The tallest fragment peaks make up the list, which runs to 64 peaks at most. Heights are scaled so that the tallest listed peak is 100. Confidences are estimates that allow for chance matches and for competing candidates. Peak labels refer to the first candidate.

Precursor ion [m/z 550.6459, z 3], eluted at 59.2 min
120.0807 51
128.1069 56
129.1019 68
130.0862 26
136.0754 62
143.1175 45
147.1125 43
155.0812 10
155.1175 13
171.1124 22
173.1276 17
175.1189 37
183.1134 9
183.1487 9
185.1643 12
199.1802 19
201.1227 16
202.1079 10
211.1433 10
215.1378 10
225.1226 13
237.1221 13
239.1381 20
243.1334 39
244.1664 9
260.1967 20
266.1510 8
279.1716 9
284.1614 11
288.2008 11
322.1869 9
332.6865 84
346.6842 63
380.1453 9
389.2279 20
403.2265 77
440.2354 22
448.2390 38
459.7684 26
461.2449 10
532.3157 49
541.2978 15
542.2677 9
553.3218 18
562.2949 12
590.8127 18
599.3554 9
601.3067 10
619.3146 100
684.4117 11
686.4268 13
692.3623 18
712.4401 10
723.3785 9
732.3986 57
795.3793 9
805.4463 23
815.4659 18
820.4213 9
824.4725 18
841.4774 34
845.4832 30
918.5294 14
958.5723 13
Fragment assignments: 175.1189 [y1 +R], 461.2449 [y4 +TAN], 562.2949 [y5 +T], 619.3146 [y6 +G], 732.3986 [y7 +L], 845.4832 [y8 +L], 958.5723 [y9 +L], 553.3218 [y10^2 +F], 155.0812 [b1 +[Delta:H(2)C(2)]-Q], 448.2390 [b3 +RH], 692.3623 [b5 +PF], 346.6842 [b5^2], 805.4463 [b6 +L], 403.2265 [b6^2], 918.5294 [b7 +L], 459.7684 [b7^2], 601.3067 [y6-H2O], 120.0807 [F immonium]
Top hit: [Delta:H(2)C(2)]-QRHPFLLLGTTANR - strong
Modified residues: an acetaldehyde adduct on the N-terminus | Cleavages seen: 10 of 13 | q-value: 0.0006 | Taxon: Mus musculus | Residues whose order the peaks leave open: R2-H3, T11-N13

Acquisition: Sample source (organism): Mus musculus. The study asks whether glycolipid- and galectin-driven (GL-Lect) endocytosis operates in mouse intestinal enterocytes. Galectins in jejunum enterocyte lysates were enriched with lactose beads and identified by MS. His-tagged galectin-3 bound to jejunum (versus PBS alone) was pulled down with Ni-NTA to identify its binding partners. Protein cleavage by trypsin. Fragmentation technique: HCD.